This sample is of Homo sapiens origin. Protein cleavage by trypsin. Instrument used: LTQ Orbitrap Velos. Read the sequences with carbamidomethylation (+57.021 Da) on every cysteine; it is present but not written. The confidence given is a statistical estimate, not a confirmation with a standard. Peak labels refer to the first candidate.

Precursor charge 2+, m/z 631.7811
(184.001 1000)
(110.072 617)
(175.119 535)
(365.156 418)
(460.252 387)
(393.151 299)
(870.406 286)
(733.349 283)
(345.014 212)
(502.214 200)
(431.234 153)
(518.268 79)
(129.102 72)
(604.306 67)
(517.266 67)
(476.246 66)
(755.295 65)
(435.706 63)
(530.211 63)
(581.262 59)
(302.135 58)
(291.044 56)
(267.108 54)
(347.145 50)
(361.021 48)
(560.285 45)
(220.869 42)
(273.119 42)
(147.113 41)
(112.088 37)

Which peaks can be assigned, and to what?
{"y1 +R": 175.12, "y4 +SVD": 476.25, "y5 +Q": 604.31, "y6 +E": 733.35, "y7 +H": 870.41, "y7^2+": 435.71, "b4": 393.15, "b5 +H": 530.21, "y2-NH3": 273.12, "a4": 365.16, "a5": 502.21, "internal-HE": 267.11, "internal-SVD": 302.14, "immonium H": 110.07, "immonium R-NH3": 112.09}

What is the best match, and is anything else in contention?
[-17.0265]-QGSHHEQSVDR
Estimated probability: 99%
Could also be: n/a

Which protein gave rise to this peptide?
Filaggrin (FLG, P20930), residues 853 to 863.

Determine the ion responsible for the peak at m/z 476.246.
The peak at m/z 476.246 is assigned to y4, which represents the last 4 residues (SVDR), charge 1+.

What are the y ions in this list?
y1, y4, y5, y6 and y7.